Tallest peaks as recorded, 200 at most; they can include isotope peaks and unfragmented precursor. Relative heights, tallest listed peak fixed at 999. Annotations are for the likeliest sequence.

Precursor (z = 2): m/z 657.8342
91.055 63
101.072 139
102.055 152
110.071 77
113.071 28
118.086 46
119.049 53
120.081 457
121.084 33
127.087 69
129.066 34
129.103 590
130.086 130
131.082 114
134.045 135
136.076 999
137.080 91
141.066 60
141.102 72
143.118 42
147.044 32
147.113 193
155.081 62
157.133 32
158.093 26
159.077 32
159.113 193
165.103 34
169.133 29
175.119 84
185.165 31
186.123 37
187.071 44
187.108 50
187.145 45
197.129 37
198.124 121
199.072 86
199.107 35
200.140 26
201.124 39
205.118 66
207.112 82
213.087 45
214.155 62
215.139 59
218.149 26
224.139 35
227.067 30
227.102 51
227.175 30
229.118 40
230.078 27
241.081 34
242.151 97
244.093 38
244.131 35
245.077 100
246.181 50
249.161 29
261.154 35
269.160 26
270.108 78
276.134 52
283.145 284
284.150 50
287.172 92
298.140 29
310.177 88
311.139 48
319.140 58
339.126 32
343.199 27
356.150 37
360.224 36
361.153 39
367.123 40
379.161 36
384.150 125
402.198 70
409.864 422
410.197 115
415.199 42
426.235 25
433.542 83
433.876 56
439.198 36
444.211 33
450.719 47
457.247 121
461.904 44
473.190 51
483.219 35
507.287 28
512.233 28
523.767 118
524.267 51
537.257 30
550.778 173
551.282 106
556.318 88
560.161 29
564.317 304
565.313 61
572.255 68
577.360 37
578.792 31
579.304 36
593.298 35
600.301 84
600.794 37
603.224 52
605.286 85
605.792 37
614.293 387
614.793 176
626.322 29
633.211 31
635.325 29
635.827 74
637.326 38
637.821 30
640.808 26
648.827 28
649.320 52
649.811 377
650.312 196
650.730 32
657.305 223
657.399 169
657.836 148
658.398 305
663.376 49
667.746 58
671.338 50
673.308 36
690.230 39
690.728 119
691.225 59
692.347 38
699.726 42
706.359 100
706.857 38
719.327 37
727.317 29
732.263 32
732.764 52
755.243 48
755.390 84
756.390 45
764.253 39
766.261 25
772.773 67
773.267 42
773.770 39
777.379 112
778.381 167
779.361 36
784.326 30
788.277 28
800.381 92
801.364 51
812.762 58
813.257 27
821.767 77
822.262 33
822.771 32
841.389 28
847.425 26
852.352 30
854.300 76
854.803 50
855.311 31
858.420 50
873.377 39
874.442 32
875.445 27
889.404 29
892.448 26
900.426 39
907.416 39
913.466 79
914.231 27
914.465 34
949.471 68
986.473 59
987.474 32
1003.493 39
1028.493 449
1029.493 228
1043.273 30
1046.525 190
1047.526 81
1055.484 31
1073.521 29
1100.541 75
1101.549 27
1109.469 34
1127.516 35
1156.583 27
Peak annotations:
- 147.113: y1
- 310.177: y2
- 457.247: y3
- 556.318: y4
- 671.338: y5
- 800.381: y6
- 913.466: y7
- 1028.493: y8
- 1156.583: y9
- 578.792: y9^2
- 159.077: b1
- 287.172: b2
- 402.198: b3
- 858.420: b7
- 129.103: y1-H2O
- 130.086: y1-NH3
- 269.160: b2-H2O
- 626.322: b5-H2O
- 841.389: b7-NH3
- 131.082: a1
- 648.827: precursor-H2O^2
- 649.320: precursor-NH3^2
- 657.836: precursor^2
- 473.190: internal-DIED
- 102.055: immonium E
- 120.081: immonium F
- 136.076: immonium Y
- 121.084: immonium F iso1
- 137.080: immonium Y iso1
- 914.465: y7 iso1
- 1029.493: y8 iso1
Top candidate: [Carbamidomethyl]-TKDIEDVFYK
Estimated confidence: possible
Alternative assignments: TK[Carbamidomethyl]DIEDVFYK [unlikely]
Same sequence; the site is what is uncertain.

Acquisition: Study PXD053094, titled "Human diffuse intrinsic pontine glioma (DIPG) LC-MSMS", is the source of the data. The sample analysed here came from Homo sapiens. Conditions of this sample: material: anti-Flag immunoprecipitate from whole-cell lysate; extract: Flag affinity pull-down, SDS-PAGE gel bands. The sample was digested using trypsin. Acquired on Q Exactive HF with HCD.